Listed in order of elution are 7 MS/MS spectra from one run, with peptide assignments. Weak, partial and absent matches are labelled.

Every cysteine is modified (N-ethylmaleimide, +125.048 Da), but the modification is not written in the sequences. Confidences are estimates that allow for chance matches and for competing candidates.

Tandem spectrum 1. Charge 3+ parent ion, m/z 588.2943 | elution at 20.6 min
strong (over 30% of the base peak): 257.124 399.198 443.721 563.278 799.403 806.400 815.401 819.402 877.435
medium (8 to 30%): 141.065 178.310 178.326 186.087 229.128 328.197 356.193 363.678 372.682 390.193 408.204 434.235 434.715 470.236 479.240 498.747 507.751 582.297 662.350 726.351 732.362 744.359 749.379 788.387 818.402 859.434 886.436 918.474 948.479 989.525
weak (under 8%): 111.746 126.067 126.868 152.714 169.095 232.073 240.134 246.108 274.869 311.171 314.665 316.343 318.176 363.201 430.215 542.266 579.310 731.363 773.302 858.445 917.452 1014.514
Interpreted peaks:
806.400 → y8
399.198 → b9-H2O++
563.278 → y5
877.435 → y9
443.721 → b10++
815.401 → b9
408.204 → b9++
749.379 → y7
886.436 → b10
434.235 → y4
662.350 → y6
363.678 → b8-H2O++
948.479 → y10
434.715 → b10-H2O++
726.351 → b8-H2O
788.387 → y8-H2O
744.359 → b8
479.240 → b11++
470.236 → b11-H2O++
507.751 → b12++
859.434 → y9-H2O
498.747 → b12-H2O++
372.682 → b8++
542.266 → b13-H2O++
430.215 → y9-H2O++
731.363 → y7-H2O
363.201 → y3
858.445 → a10
246.108 → internal TGS
169.095 → internal PA
Shortlist:
1) SRSPATGSAAAGSVEATSR: 99%

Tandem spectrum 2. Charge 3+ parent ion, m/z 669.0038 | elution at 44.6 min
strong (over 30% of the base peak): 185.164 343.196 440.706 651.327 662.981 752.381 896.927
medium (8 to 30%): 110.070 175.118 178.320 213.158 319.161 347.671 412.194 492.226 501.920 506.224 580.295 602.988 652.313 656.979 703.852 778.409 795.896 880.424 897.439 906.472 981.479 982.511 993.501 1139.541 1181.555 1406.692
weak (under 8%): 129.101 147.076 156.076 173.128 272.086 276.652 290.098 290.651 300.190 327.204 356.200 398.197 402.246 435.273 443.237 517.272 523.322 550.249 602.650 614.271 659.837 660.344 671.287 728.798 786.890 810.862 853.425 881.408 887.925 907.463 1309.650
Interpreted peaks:
752.381 → y14++
185.164 → a2
896.927 → y17++
880.424 → y7
795.896 → y15++
213.158 → b2
1139.541 → y10
703.852 → y13++
1406.692 → y13
981.479 → y8
175.118 → y1
110.070 → imm(H)
402.246 → y3
786.890 → y15-H2O++
300.190 → b3
290.098 → internal SDS
887.925 → y17-H2O++
1309.650 → y12
517.272 → y4
272.086 → internal SDS-H2O
Shortlist:
1) LVSDSPPGISATPHEDNLR: 99%
Probable co-eluting peptide: RQASHGGEGMSQDDLLFR (3+), giving y3 435.273, b4 443.237, b5 580.295, y6 778.409, y7 906.472, y8 993.501, y10 1181.555

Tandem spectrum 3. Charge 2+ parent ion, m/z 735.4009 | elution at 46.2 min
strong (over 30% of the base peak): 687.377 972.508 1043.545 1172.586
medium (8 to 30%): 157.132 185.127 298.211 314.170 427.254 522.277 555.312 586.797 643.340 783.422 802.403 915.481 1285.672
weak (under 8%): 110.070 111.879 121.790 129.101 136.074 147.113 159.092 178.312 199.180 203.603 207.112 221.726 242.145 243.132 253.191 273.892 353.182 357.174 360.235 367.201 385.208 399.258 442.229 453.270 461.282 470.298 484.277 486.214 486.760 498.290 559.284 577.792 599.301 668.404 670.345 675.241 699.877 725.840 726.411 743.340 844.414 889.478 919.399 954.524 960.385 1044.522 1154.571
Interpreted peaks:
687.377 → y6
972.508 → y9
1043.545 → y10
1172.586 → y11
643.340 → y12++
802.403 → y7
185.127 → b2
586.797 → y11++
783.422 → b8
157.132 → a2
298.211 → b3
427.254 → b4
522.277 → y10++
1285.672 → y12
555.312 → b6
915.481 → y8
314.170 → internal IEA
498.290 → b5
243.132 → internal IE
577.792 → y11-H2O++
699.877 → y13++
461.282 → y4
470.298 → a5
399.258 → a4
670.345 → y6-NH3
1154.571 → y11-H2O
360.235 → y3
129.101 → y1-H2O
357.174 → internal AGLD
486.760 → y9++
147.113 → y1
Shortlist:
1) ALIEAGLDPETGRK: 99%

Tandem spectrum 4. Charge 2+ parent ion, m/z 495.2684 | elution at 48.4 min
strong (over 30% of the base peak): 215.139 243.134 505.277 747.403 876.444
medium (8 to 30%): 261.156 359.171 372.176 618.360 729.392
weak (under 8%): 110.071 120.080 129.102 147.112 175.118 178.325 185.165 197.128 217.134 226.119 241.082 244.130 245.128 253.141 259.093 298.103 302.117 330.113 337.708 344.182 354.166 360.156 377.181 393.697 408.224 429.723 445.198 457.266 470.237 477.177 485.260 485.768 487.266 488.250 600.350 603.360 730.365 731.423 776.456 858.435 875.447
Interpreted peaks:
505.277 → y4
215.139 → a2
747.403 → y6
243.134 → b2
876.444 → y7
372.176 → b3
618.360 → y5
261.156 → y2
359.171 → internal PFN
858.435 → y7-H2O
488.250 → y4-NH3
129.102 → y1-H2O
408.224 → y3
457.266 → a4
487.266 → y4-H2O
485.260 → b4
147.112 → y1
245.128 → internal PF
259.093 → internal EE
217.134 → internal PF-CO
120.080 → imm(F)
253.141 → y4++
244.130 → y2-NH3
354.166 → b3-H2O
344.182 → a3
241.082 → internal EE-H2O
429.723 → y7-H2O++
Shortlist:
1) LEEIPFNK: 99%

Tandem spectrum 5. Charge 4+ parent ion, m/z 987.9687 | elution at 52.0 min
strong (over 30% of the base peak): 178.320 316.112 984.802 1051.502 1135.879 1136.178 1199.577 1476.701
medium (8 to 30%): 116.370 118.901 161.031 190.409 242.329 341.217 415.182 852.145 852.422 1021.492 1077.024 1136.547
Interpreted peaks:
1476.701 → y25++
1135.879 → y29+++
984.802 → y25+++
1199.577 → y20++
1051.502 → y17++
316.112 → b3
415.182 → b4
Shortlist:
1) DAEVEPEVQPVTEQPAQPAAQDQRPVHTHVFCDR: 60%

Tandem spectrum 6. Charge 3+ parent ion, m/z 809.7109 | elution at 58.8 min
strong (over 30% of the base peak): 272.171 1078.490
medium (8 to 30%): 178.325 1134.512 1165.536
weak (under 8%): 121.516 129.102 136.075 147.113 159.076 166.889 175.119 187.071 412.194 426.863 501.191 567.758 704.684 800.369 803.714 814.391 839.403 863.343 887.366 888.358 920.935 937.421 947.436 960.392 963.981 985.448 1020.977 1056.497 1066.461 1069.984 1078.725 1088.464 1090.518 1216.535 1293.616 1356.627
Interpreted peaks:
272.171 → y2
1078.490 → b19++
1165.536 → b10
1134.512 → y10
963.981 → y16++
1293.616 → b11
187.071 → b2
1066.461 → b9
567.758 → y10++
1056.497 → y18++
1020.977 → b18++
159.076 → a2
175.119 → y1
937.421 → b8
947.436 → b17++
839.403 → b15++
1069.984 → b19-NH3++
800.369 → b7
803.714 → parent-H2O+++
814.391 → y14++
501.191 → b5
Shortlist:
1) DAEGQWLHEVKPTADTDFDPR: 99%

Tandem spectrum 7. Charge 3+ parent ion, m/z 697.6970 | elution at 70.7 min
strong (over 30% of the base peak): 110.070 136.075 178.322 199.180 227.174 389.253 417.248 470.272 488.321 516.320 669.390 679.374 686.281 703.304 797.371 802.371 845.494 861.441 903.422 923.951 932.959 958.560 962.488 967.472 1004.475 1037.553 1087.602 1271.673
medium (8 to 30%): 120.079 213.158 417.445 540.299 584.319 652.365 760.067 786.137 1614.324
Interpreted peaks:
199.180 → a2
932.959 → y16++
703.304 → y5
1004.475 → y8
903.422 → y7
227.174 → b2
802.371 → y6
958.560 → b9
1087.602 → b10
110.070 → imm(H)
923.951 → y16-H2O++
686.281 → y5-NH3
845.494 → b8
213.158 → internal IV
Shortlist:
1) LIVVHPDALETTVQACEK: 90%

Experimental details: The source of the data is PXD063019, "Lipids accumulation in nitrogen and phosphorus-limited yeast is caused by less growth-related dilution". Organisms in this study: Yarrowia lipolytica and Rhodotorula toruloides. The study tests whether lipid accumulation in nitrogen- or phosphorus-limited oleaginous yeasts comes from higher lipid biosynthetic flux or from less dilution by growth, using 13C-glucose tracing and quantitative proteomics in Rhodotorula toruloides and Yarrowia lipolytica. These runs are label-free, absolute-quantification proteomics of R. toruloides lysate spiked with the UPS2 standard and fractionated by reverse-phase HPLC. Conditions of this sample: strain: IFO0880; material: cells; method: label-free data-dependent acquisition, Orbitrap Fusion Lumos. The sample was digested using trypsin. Fragmented using HCD.